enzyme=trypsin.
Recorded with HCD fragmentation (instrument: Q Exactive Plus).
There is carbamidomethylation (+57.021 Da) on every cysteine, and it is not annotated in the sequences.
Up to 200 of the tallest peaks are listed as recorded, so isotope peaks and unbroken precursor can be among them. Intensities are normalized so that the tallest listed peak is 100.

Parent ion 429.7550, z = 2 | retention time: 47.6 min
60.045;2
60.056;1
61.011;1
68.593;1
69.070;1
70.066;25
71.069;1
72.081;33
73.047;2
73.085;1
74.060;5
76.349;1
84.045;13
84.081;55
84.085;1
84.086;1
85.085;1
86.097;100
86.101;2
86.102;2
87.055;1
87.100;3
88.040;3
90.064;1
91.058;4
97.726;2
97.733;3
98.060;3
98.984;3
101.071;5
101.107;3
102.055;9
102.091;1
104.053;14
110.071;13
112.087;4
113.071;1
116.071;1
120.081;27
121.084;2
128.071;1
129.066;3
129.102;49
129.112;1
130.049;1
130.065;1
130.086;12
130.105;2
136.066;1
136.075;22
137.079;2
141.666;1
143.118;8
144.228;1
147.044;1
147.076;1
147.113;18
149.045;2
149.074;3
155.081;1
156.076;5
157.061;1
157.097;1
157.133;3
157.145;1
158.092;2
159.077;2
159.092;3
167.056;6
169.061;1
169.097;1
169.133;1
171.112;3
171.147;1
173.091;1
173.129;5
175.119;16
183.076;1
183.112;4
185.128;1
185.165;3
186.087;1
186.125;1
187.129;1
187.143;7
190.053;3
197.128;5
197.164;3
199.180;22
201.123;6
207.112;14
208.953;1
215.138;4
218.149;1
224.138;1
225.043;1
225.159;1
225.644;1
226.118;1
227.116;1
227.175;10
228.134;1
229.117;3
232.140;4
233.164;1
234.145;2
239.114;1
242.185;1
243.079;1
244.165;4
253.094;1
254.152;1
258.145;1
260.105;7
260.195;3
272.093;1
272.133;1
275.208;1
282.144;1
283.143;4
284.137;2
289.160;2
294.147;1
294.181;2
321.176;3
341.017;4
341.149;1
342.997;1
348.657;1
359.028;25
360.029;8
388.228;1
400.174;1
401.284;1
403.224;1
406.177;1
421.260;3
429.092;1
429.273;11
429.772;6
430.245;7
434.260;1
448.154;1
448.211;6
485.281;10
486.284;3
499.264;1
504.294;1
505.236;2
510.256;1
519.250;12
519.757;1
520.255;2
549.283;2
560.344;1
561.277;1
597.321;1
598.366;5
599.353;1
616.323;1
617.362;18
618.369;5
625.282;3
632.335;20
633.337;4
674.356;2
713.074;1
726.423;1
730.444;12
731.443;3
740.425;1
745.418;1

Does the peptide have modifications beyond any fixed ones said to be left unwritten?
No, none to report.

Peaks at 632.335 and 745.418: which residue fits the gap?
The distance between the peaks is 113.083, which fits the residue mass of leucine or isoleucine (L/I), 113.084.

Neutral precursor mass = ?
With 1.00728 as the proton mass, (m/z − 1.00728) × 2 = 857.495 Da.

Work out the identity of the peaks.
60.045  immonium S
84.045  immonium E-H2O
86.097  immonium L/I
102.055  immonium E
112.087  immonium R-NH3
129.112  immonium R
158.092  y1-NH3
175.119  y1
199.180  a2
227.175  b2
232.140  y2
448.211  y4
519.250  y5
520.255  y5 M+1
632.335  y6
633.337  y6 M+1
745.418  y7

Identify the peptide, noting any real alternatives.
LLLASEGR [0.99]

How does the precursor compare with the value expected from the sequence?
Against the calculated m/z of 429.7558, the error is -1.9 ppm.

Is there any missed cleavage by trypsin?
Zero missed sites.

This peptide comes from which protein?
MKIAA4127 protein (Bltp3a, Q570Z6), residues 814 to 821.

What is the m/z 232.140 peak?
m/z 232.140 is labelled y2, which refers to the last 2 residues (GR), charge 1+.